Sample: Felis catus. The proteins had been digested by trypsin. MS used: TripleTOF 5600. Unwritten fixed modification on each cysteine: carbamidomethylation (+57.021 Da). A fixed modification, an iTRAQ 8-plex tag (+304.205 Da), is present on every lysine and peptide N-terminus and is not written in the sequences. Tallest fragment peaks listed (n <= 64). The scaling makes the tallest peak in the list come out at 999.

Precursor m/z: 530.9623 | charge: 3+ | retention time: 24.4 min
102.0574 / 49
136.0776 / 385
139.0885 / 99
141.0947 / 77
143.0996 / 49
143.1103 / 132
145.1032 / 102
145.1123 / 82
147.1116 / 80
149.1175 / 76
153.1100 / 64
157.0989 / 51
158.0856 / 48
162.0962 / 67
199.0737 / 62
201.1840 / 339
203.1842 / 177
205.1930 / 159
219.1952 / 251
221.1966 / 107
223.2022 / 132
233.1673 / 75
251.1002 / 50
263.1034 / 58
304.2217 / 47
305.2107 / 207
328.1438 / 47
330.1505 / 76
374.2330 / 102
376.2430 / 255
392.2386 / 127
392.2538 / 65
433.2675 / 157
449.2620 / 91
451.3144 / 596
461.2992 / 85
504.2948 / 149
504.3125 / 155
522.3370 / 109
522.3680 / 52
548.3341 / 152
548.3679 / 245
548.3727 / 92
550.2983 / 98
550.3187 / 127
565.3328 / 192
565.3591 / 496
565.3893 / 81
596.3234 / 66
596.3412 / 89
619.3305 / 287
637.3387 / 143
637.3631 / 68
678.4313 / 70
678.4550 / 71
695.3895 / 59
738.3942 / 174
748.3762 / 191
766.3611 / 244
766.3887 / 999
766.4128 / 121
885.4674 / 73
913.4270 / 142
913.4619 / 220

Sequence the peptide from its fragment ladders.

The precursor is at m/z 530.9623, its charge is 3+, and its neutral mass is 1589.865 Da.

We read the y series from the C-terminus, starting from water plus a proton (19.018):
y1 451.3144: +432.2966 = K(+304.21)
y2 565.3591: +114.0447 = N
y3 678.4550: +113.0959 = L/I
Last y -> MH+ (whole peptide): 912.42 = a gap, not read here

The b-ion series, read from the N-terminus, with a start of 1.007 (one proton):
b1 392.2386: +391.2313 = S with the terminal +304.21
b2 449.2620: +57.0234 = G
b3 550.3187: +101.0567 = T
b4 637.3387: +87.0200 = S
b5 766.3887: +129.0500 = E
b6 913.4619: +147.0732 = F
Taking water and the last b ion from MH+ leaves 659.40 = a gap, not read here

The spectrum matches SGTSEFLNK, whose calculated mass is 1589.887 Da. Note that the steps do not separate L from I.

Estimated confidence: very strong, 99%
Fragment assignments: 305.2107 tag ion | 392.2386 b1 | 449.2620 b2 | 451.3144 y1 | 548.3341 y2-NH3 | 550.3187 b3 | 565.3591 y2 | 619.3305 b4-H2O | 637.3387 b4 | 678.4550 y3 | 738.3942 a5 | 748.3762 b5-H2O | 766.3887 b5 | 913.4619 b6